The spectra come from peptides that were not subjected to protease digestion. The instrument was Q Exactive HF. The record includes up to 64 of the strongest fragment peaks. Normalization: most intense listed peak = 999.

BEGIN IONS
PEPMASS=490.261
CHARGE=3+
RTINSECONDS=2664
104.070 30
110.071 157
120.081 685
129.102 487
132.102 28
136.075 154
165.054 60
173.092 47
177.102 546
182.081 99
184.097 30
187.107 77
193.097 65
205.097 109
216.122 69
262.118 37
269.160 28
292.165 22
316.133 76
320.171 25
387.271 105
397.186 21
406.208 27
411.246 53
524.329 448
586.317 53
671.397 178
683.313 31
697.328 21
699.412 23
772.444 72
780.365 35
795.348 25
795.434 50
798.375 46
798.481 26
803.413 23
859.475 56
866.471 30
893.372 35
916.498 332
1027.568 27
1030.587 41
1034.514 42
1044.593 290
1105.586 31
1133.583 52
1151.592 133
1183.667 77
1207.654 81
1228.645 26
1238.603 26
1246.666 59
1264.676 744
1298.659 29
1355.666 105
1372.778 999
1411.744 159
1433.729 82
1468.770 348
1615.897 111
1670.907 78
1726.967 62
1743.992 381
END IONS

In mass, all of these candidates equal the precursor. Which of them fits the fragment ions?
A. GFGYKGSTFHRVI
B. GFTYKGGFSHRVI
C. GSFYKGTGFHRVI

A, GFGYKGSTFHRVI.

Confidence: 99%
Interpreted peaks:
mz,ion
1264.68,y11
120.08,immonium F
177.10,a2
524.33,y4
1468.77,p
916.50,y8
1044.59,y9
671.40,y5
1411.74,y12
110.07,immonium H
136.08,immonium Y
205.10,b2
387.27,y3
1207.65,y10
772.44,y6
1246.67,y11-H2O
859.48,y7
798.38,b8
262.12,b3
780.37,b8-H2O
132.10,y1
406.21,int. GYKG
1027.57,y9-NH3
1238.60,b11
292.17,int. YK
697.33,b7